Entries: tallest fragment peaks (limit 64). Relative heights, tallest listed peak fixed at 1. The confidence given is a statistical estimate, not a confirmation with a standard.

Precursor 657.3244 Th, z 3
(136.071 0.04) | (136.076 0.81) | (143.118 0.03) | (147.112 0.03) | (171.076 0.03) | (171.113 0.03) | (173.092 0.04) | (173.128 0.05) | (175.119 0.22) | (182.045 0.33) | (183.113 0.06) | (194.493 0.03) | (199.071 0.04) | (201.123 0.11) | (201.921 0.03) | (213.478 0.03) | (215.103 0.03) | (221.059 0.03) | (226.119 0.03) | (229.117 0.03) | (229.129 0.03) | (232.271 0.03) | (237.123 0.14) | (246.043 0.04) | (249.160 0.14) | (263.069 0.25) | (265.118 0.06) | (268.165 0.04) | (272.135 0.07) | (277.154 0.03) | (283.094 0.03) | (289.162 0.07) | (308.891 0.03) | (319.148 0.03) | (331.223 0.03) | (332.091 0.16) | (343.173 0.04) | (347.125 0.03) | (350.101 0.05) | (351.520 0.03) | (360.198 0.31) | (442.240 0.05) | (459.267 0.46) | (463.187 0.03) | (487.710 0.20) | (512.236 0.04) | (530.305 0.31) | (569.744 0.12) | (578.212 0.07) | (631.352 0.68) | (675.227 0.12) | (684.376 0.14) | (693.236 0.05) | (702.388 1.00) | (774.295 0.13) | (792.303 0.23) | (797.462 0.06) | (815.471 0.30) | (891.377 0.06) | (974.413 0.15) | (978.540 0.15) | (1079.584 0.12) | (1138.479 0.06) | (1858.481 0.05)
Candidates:
#1 DM(ox)SLDDVVTYIATAVANR (confidence 0.99)
Formula: C83H136N22O31S
Monoisotopic mass: 1968.9463 Da
Mass error: +2.6 ppm
Intensity explained: 84%
Cleavages seen: 16 of 17
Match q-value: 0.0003
Stretches of unproven order: D1-M2
Identified fragments:
175.12	y1
289.16	y2
360.20	y3
459.27	y4
530.31	y5
631.35	y6
702.39	y7
815.47	y8
978.54	y9
1079.58	y10
263.07	b2
350.10	b3
463.19	b4
578.21	b5
693.24	b6
792.30	b7
891.38	b8
272.14	y2-NH3
343.17	y3-NH3
442.24	y4-NH3
684.38	y7-H2O
797.46	y8-H2O
199.07	b2-CH4SO
332.09	b3-H2O
675.23	b6-H2O
774.30	b7-H2O
974.41	b9-H2O
143.12	int(AV-CO)
171.11	int(AV)
173.09	int(AT)
173.13	int(SL-CO)
183.11	int(SL-H2O)
201.12	int(SL)
215.10	int(DV)
229.12	int(LD)
237.12	int(TY-CO)
249.16	int(YI-CO)
265.12	int(TY)
277.15	int(YI)
136.08	imm Y

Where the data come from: The enzyme used for digestion was trypsin. Fragmentation by HCD; spectra measured on Q Exactive.